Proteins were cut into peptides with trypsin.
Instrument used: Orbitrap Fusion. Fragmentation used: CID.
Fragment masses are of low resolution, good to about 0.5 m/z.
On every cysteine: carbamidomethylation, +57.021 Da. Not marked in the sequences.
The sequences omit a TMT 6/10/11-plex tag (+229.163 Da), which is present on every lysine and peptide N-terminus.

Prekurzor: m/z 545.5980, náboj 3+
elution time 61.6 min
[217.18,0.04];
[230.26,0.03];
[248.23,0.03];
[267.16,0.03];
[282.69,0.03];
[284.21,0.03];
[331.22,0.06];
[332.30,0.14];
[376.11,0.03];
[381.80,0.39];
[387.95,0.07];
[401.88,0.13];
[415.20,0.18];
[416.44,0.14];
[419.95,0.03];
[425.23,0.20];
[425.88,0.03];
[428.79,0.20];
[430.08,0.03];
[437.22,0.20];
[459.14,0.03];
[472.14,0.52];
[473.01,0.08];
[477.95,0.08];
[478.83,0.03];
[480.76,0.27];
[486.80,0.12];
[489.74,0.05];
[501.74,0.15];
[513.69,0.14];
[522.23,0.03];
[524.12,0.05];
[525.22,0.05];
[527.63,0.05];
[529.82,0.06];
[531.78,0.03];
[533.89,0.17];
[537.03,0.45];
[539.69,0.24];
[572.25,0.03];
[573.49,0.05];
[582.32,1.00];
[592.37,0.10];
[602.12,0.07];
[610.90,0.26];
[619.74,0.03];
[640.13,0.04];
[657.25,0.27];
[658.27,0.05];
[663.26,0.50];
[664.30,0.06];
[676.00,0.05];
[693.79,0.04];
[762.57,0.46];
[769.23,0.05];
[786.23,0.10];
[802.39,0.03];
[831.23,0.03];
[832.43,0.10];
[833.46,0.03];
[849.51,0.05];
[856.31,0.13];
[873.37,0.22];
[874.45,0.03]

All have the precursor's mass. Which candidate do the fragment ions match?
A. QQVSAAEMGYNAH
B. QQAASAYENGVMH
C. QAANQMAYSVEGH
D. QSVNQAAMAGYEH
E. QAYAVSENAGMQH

E. Compare the matched b and y ions: 0 for A, 4 for B, 4 for C, 4 for D and 14 for E.

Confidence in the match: near certain
Matched peaks:
m/z 284.21: y2
m/z 332.30: b4(2+)
m/z 381.80: b5(2+)
m/z 415.20: y3
m/z 425.23: b6(2+)
m/z 437.22: y8(2+)
m/z 472.14: y4
m/z 473.01: y4 isotope
m/z 480.76: b7-H2O(2+)
m/z 486.80: y9(2+)
m/z 522.23: y10(2+)
m/z 525.22: y5-H2O
m/z 539.69: p-H2O(3+)
m/z 582.32: b9(2+)
m/z 592.37: b3
m/z 610.90: b10(2+)
m/z 657.25: y6
m/z 658.27: y6 isotope
m/z 663.26: b4
m/z 664.30: b4 isotope
m/z 762.57: b5
m/z 786.23: y7
m/z 849.51: b6
m/z 856.31: y8-NH3
m/z 873.37: y8
m/z 874.45: y8 isotope